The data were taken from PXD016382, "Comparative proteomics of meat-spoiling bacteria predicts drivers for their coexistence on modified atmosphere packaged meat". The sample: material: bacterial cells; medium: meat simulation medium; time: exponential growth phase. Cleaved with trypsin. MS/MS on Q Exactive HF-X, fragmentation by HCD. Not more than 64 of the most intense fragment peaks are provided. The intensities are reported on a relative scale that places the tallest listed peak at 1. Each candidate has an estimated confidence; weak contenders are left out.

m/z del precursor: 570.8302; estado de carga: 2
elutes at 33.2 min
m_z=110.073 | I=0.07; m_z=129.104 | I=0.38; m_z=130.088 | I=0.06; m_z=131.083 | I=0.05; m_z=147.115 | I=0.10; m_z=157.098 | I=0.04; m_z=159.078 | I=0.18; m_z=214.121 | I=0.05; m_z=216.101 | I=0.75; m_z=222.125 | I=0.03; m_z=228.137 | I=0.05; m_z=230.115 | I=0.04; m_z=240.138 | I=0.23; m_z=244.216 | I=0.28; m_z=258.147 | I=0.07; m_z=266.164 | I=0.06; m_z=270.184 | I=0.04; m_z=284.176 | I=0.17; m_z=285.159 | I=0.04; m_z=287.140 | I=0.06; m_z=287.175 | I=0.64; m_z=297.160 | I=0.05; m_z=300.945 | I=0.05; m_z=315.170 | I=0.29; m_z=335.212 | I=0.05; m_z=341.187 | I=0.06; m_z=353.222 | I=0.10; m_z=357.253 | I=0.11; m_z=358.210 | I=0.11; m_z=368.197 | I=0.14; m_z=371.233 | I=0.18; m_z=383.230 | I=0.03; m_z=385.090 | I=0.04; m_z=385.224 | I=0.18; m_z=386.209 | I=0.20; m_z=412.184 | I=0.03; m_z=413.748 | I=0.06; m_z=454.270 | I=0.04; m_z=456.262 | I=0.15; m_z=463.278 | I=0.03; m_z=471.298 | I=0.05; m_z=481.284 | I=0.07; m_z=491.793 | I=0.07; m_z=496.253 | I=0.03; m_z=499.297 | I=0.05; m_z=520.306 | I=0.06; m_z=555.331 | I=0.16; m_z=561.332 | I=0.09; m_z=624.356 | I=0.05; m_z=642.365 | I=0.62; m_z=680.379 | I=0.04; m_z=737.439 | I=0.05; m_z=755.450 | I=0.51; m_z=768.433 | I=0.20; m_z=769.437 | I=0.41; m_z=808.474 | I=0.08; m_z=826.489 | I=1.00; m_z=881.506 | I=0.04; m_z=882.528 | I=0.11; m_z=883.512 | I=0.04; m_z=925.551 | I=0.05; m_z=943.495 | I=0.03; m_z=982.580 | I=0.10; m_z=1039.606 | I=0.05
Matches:
1. TGGVALSVATHK, probability 99%
Elemental formula: C49H85N15O16
Intensity explained: 79%
Bonds covered: 11 of 11
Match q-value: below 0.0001
Neutral mass: 1139.646 Da
Annotation: y8 (826.489); b3 (216.101); a4 (287.175); y6 (642.365); y7 (755.450); y1-H2O (129.104); b4 (315.170); int(SVA-H2O) (240.138); b5 (386.209); int(VALS) (371.233); b2 (159.078); y3 (385.224); y2 (284.176); y5 (555.331); y4 (456.262); b5-H2O (368.197); a5 (358.210); y1 (147.115); y10 (982.580); y8-H2O (808.474); y10++ (491.793); int(SVA) (258.147); immonium H (110.073); b6-H2O (481.284); y8++ (413.748); y2-H2O (266.164); y1-NH3 (130.088); y11++ (520.306); a2 (131.083); int(GVA) (228.137); b4-H2O (297.160); int(GGV) (214.121); y6-H2O (624.356); a6 (471.298); y9 (925.551); b6 (499.297); y11 (1039.606); y7-H2O (737.439); int(GGVA) (285.159); int(GV) (157.098); y9++ (463.278)